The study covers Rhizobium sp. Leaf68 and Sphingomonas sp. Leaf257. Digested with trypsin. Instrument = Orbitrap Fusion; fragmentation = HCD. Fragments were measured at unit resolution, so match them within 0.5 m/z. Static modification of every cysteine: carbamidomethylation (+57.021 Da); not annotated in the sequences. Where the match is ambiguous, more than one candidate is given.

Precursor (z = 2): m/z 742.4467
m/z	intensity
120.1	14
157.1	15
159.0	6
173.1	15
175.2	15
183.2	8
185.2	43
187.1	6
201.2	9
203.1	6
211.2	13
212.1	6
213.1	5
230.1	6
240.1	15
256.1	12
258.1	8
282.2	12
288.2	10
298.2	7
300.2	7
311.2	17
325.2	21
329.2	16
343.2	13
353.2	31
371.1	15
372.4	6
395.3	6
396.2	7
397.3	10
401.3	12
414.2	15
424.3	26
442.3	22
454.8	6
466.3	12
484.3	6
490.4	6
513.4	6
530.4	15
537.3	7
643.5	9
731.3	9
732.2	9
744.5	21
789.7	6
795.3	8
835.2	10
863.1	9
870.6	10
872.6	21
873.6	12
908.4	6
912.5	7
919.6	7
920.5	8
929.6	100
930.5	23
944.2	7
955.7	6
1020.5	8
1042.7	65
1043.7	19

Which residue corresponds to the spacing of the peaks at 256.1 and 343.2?
Measured gap 87.1 versus residue mass 87.0: a match to serine (S).

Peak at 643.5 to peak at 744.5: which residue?
The match is threonine (T): gap 101.0, residue mass 101.0.

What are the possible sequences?
IAASVLGQTLELLR [99%]

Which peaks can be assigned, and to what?
175.2	y1
288.2	y2
401.3	y3
530.4	y4
643.5	y5
744.5	y6
872.6	y7
929.6	y8
1042.7	y9
185.2	b2
256.1	b3
343.2	b4
442.3	b5
513.4	y4-NH3
912.5	y8-NH3
325.2	b4-H2O
424.3	b5-H2O
537.3	b6-H2O
414.2	a5
157.1	a2 or y1-H2O
873.6	y7 13C
930.5	y8 13C
1043.7	y9 13C

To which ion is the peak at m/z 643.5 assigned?
The peak at m/z 643.5 is the ion y5, which here means the last 5 residues (LELLR), charge 1+.

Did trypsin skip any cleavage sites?
None present.

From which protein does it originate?
Ribosome-binding ATPase YchF (ychF, A0A147IKU5, Sphingomonas sanguinis), residues 161 to 174.

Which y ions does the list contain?
y1, y2, y3, y4, y5, y6, y7, y8 and y9.